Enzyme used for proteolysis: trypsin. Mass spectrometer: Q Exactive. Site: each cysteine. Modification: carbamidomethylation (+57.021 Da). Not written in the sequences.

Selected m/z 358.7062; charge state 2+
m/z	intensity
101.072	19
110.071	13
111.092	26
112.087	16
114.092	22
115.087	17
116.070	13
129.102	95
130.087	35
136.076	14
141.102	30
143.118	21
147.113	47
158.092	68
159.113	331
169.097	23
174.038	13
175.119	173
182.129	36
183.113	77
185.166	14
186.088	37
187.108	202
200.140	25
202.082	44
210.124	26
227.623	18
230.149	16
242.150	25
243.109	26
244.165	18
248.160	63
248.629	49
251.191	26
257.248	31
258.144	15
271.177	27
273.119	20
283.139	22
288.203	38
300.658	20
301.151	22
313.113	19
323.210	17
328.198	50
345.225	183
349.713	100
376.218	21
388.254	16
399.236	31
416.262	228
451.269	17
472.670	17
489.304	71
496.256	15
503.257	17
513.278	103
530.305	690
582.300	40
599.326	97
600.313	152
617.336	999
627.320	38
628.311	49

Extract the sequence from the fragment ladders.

Precursor m/z = 358.7062, charge = 2+, neutral mass = 715.398 Da.

Here is the y series, read from the C-terminus and starting from water plus a proton (19.018):
y1 175.119: +156.101 = R
y2 288.203: +113.084 = L/I
y3 345.225: +57.022 = G
y4 416.262: +71.037 = A
y5 530.305: +114.043 = N
y6 617.336: +87.031 = S
Subtracting the last y ion from MH+: 99.07 = V

b series | from N-terminus | start H+ (1.007):
b2 187.108: +186.101 = a mass that would fit S + V
b3 301.151: +114.043 = N

The matched peptide is VSNAGLR, calculated mass 715.398 Da. Caveat: nothing in these steps tells L from I.

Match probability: 99%
Annotation: immonium R-17 at 112.087, y1-17 at 158.092, a2 at 159.113, b2-18 at 169.097, y1 at 175.119, int. NA at 186.088, b2 at 187.108, int. SN at 202.082, int. AGL at 242.150, int. NAG at 243.109, y2-17 at 271.177, int. SNA at 273.119, b3-18 at 283.139, y2 at 288.203, y6-17^2 at 300.658, b3 at 301.151, y3-17 at 328.198, y3 at 345.225, y4-17 at 399.236, y4 at 416.262, y5-17 at 513.278, y5 at 530.305, y6-18 at 599.326, y6-17 at 600.313, y6 at 617.336